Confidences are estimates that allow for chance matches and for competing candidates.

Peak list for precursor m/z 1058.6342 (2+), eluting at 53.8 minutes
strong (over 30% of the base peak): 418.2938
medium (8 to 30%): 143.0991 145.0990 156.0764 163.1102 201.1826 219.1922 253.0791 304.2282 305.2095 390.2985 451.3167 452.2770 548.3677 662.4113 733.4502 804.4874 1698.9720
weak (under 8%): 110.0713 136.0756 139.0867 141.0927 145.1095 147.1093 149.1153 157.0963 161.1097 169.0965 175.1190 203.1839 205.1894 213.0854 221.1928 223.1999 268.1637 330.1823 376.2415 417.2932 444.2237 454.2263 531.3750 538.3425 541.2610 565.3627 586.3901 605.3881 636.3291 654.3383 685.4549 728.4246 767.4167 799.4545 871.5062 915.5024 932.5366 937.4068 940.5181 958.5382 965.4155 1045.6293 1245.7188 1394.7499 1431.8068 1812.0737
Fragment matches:
| m/z | ion |
|---|---|
| 451.3167 | y1+ |
| 548.3677 | y2+ |
| 605.3881 | y3+ |
| 662.4113 | y4+ |
| 733.4502 | y5+ |
| 804.4874 | y6+ |
| 932.5366 | y7+ |
| 1045.6293 | y8+ |
| 1431.8068 | y12+ |
| 1698.9720 | y15+ |
| 418.2938 | b1+ |
| 586.3901 | b3+ |
| 685.4549 | b4+ |
| 871.5062 | b6+ |
| 958.5382 | b7+ |
| 915.5024 | y7-NH3+ |
| 390.2985 | a1+ |
| 157.0963 | int. VG |
| 169.0965 | int. PA |
| 268.1637 | int. PAV |
| 454.2263 | int. PAVGE |
| 541.2610 | int. PAVGES |
| 305.2095 | intact tag |
Leading candidate: (itraq8)-LPAVGESILQAAGGPK(itraq8)
Certainty: confident, 99%
Molecular formula: C81[13C]14H162N24[15N]2O27; Intensity explained: 52%; Bonds covered: 13 of 15; Protein: Mitochondrial import receptor subunit TOM20-like (C7M84_001770, A0A3R7MED8); Protein positions: 88-103; Residues whose order the peaks leave open: P2-A3, G5-E6

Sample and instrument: The analysed material came from Penaeus vannamei. Conditions of this sample: material: hepatopancreas; treatment: white spot syndrome virus infection; time: 12 h post infection. Digestion: trypsin. MS used: Q Exactive HF.